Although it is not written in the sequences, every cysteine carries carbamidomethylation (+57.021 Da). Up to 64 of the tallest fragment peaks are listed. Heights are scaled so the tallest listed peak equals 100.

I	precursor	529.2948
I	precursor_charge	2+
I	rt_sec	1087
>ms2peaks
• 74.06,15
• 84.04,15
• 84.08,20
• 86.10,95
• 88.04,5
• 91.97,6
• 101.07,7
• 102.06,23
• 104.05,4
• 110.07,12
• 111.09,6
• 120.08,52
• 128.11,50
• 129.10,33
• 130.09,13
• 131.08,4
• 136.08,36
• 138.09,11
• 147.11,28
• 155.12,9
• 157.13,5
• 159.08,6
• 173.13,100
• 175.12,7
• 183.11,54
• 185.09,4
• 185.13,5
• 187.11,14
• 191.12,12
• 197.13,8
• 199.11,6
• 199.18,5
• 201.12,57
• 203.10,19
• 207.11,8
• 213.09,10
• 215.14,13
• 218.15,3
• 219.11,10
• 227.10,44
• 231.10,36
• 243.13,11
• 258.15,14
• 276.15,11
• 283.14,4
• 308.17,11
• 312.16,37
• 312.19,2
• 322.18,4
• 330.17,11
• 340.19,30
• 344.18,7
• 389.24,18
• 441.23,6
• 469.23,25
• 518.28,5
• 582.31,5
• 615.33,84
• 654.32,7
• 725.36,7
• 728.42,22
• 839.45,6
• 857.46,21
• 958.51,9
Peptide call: VTELPELEK
Est. probability: 99%
Mass error: +4.5 ppm
Intensity explained: 74%
Observed mass: 1056.575 Da
Order taken from the database: none
Assignments: a2 (173.13); immonium L/I (86.10); y5 (615.33); b2 (201.12); b2-H2O (183.11); PE internal (227.10); b3-H2O (312.16); TE internal (231.10); y1-H2O (129.10); ELP internal (340.19); y1 (147.11); ELPE internal (469.23); immonium E (102.06); y6 (728.42); y7 (857.46); immonium K-NH3 (84.08); TE-CO internal (203.10); y3 (389.24); immonium T (74.06); immonium E-H2O (84.04); y2-H2O (258.15); EL-CO internal (215.14); y1-NH3 (130.09); EL internal (243.13); y2 (276.15); b3 (330.17); y5^2+ (308.17); TE-H2O internal (213.09); y8 (958.51); TEL internal (344.18); y7-H2O (839.45); PE-CO internal (199.11); TELP internal (441.23); y4 (518.28); ELP-H2O internal (322.18)

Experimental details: Digest: trypsin. Spectra from Q Exactive, fragmentation method HCD.